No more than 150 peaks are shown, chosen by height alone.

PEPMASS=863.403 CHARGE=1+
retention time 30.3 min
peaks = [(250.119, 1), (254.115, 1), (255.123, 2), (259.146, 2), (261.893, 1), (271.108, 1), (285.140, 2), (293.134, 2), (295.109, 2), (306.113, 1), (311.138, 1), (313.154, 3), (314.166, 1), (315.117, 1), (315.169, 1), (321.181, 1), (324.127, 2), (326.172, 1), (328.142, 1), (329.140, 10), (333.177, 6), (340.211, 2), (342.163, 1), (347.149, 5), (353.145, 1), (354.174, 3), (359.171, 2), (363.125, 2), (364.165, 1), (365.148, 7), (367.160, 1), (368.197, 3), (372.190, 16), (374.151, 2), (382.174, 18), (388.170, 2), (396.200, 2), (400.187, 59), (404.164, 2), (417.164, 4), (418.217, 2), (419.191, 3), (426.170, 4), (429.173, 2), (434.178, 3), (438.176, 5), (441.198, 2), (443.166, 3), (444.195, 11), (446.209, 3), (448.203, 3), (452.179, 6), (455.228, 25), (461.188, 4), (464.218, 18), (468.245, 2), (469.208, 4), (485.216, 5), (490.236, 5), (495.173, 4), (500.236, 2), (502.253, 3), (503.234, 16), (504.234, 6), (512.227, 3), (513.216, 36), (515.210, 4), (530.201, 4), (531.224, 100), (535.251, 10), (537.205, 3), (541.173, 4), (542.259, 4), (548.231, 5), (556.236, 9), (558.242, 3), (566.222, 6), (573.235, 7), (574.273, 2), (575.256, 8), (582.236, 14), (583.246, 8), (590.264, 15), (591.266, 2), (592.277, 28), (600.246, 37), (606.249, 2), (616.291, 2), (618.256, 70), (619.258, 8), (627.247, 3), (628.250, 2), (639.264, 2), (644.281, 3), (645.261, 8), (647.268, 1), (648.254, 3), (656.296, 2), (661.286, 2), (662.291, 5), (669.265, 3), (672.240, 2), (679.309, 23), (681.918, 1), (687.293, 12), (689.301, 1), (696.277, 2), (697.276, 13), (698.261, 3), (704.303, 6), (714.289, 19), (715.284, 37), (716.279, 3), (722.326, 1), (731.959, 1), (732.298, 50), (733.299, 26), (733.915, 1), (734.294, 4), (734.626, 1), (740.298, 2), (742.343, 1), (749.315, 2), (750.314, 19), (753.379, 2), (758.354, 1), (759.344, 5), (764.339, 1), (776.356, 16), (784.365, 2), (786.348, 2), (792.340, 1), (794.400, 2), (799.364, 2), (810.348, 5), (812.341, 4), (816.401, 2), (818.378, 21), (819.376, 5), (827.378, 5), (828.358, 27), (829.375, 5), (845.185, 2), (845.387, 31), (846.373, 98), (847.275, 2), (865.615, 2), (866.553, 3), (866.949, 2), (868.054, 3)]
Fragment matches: 333.177 is y3 | 464.218 is y4 | 535.251 is y5 | 592.277 is y6 | 679.309 is y7 | 776.356 is y8 | 400.187 is b5 | 531.224 is b6 | 618.256 is b7 | 732.298 is b8 | 315.169 is y3-18 | 446.209 is y4-18 | 575.256 is y6-17 | 758.354 is y8-18 | 311.138 is b4-18 | 382.174 is b5-18 | 513.216 is b6-18 | 600.246 is b7-18 | 714.289 is b8-18 | 372.190 is a5 | 503.234 is a6 | 590.264 is a7 | 704.303 is a8 | 845.387 is parent-18 | 846.373 is parent-17 | 313.154 is int(PSGA) | 404.164 is int(AMSN) | 444.195 is int(PSGAM) | 504.234 is a6 M+1 | 591.266 is a7 M+1 | 619.258 is b7 M+1 | 733.299 is b8 M+1 | 734.294 is b8 M+2
Ranked matches:
  SPSGAMSNL (confident)
Modifications: none | Intensity explained: 61% | Backbone bonds with an ion: 8 of 8 | Protein match: AT-rich interactive domain-containing protein 1B (ARID1B, Q8NFD5) | Species: Homo sapiens

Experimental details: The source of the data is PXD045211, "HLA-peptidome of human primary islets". Taxon: Homo sapiens. Recorded for this sample: material: pancreatic islets; clinical group: non-diabetic donor; treatment: none (untreated); extract: HLA class I-bound peptides (W6/32 immunoprecipitation). The experiment did not involve protease digestion of the sample. Instrument of acquisition: timsTOF SCP.